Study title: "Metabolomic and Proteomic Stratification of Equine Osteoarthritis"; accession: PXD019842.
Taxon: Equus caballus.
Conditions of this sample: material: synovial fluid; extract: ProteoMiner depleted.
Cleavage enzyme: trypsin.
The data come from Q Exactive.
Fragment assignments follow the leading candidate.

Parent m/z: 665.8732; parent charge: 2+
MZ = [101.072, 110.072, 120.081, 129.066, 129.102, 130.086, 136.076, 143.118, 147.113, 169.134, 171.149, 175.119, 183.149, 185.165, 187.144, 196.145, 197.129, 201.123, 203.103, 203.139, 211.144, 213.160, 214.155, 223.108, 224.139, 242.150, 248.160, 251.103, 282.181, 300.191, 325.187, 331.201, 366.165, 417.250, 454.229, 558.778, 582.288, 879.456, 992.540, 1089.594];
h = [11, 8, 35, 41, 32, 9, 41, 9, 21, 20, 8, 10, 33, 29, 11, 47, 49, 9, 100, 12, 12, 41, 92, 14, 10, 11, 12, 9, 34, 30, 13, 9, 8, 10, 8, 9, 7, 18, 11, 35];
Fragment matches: 147.113 y1, 248.160 y2, 879.456 y7, 992.540 y8, 1089.594 y9, 242.150 b2, 129.102 y1-H2O, 130.086 y1-NH3, 224.139 b2-H2O, 101.072 a1, 214.155 a2, 325.187 internal-PLN, 454.229 internal-PLNE, 582.288 internal-PLNEQ, 120.081 Imm-F
Peptide call: QIPLNEQFLTK (secure)
Modified residues: none | Formula: C61H99N15O18 | Calculated monoisotopic mass: 1329.7293 Da | Precursor mass error: +1.9 ppm | Matched intensity: 35% | Bond coverage: 5 of 10 | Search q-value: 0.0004 | Observed mass: 1329.732 Da